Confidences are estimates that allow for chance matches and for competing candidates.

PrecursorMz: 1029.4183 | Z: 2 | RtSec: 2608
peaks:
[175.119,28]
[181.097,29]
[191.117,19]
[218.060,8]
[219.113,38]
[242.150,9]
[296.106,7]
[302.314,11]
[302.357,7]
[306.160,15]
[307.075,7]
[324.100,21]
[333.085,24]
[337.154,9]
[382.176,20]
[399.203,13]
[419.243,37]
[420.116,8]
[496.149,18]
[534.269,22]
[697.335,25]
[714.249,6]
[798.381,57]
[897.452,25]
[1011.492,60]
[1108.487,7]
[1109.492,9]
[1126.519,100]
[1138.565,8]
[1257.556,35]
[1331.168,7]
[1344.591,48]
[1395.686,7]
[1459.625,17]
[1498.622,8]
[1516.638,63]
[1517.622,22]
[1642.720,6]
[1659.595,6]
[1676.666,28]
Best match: FAYC(cam)GDSMN(deam)NVTYDLMR, high
Modified residues: carbamidomethylation on C4 and deamidation on N9
Calculated monoisotopic mass: 2056.8329 Da
Intensity explained: 84%
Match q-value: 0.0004
Protein: ornithine carbamoyltransferase (QR46_4600, A0A132NMX2)
Protein positions: 181-197
Neutral mass: 2056.822 Da
Stretches of unproven order: F1-A2
Ions assigned:
175.119 y1
191.117 a2
218.060 int C(cam)G
219.113 b2
296.106 int YC(cam)-CO
306.160 y2
324.100 int YC(cam)
333.085 int C(cam)GD
382.176 b3
419.243 y3
420.116 int C(cam)GDS
496.149 int YC(cam)GD
534.269 y4
697.335 y5
714.249 b6
798.381 y6
897.452 y7
1011.492 y8
1109.492 y9-NH3
1126.519 y9
1257.556 y10
1344.591 y11
1459.625 y12
1498.622 y13-H2O
1516.638 y13
1676.666 y14

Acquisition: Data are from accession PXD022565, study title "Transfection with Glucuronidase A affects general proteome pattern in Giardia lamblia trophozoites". Organism of origin: Giardia duodenalis assemblage B. Digestion: trypsin. Spectra were acquired by HCD fragmentation; the instrument was Q Exactive HF.